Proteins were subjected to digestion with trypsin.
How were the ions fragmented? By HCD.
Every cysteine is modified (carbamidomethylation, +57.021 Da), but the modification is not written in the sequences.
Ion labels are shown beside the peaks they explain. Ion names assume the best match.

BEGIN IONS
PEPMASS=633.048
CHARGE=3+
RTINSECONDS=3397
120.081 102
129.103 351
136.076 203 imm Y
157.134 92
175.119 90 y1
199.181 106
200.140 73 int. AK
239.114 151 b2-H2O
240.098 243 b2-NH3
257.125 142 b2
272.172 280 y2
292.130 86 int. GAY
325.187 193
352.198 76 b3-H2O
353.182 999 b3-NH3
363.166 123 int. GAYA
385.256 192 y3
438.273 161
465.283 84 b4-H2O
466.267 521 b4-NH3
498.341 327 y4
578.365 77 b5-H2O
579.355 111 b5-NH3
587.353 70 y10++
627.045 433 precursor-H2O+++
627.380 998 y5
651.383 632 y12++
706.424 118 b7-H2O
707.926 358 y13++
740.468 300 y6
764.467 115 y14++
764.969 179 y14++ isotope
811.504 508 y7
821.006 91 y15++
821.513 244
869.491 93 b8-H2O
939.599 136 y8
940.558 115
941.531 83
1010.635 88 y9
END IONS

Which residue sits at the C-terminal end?
Arginine [R].

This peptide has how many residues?
17 residues in total.

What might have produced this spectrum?
- QQLLIGAYAKALEIIPR (very high)

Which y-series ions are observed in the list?
y1, y2, y3, y4, y5, y6, y7, y8, y9, y10, y12, y13, y14 and y15.

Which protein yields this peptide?
T-complex protein 1 subunit eta (CCT7, Q99832), residues 431 to 447.